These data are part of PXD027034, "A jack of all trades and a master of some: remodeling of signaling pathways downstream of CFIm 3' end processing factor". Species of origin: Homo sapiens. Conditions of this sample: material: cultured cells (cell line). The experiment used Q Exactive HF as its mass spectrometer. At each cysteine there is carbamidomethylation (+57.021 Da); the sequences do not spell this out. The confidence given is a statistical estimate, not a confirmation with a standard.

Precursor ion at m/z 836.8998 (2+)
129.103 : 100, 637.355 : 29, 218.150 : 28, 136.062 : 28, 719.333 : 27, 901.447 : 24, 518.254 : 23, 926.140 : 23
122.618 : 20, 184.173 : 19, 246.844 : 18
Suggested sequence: no reliable match
Neutral mass: 1671.785 Da